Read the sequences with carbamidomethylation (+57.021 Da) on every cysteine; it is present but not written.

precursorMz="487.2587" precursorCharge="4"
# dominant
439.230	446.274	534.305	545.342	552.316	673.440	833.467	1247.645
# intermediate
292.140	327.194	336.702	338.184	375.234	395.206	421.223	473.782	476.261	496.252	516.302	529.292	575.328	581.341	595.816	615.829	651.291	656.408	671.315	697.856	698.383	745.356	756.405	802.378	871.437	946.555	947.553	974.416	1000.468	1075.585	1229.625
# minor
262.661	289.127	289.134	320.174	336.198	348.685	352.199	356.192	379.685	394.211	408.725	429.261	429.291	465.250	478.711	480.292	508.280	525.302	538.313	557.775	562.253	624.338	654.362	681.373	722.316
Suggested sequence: SLHTLFGDELCKVASLR 99%
Modified residues: only the fixed ones; Chemical formula: C85H140N24O26S; Theoretical neutral mass: 1945.0091 Da; Precursor error: -1.8 ppm; Intensity explained: 78%; Bond coverage: 12 of 16; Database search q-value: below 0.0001; Protein: Albumin (ALB, P02769); Location: 89-105; Species: Bos taurus; Observed mass: 1945.006 Da; Order not shown by the fragments: S1-H3, S15-R17
Peak labels:
y3	375.234
y4	446.274
y5	545.342
y6	673.440
y7	833.467
y8	946.555
y8^2+	473.782
y9	1075.585
y10^2+	595.816
y11	1247.645
y12^2+	697.856
b3	338.184
b4	439.230
b5	552.316
b7	756.405
b8	871.437
b9	1000.468
y6-NH3	656.408
y7-NH3^2+	408.725
y9-H2O^2+	529.292
y11-H2O	1229.625
b3-H2O	320.174
b4-H2O	421.223
b5-H2O	534.305
b6-H2O	681.373
int CK	289.134
int LHT	352.199
y8 13C	947.553

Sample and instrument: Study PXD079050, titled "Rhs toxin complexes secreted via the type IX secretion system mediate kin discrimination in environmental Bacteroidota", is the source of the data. The biological material was derived from Chryseobacterium nematophagum. Sample details: material: culture supernatant (secreted proteins); time: overnight culture; extract: TCA precipitation. Peptides were generated by digestion with trypsin. Instrument used: timsTOF HT.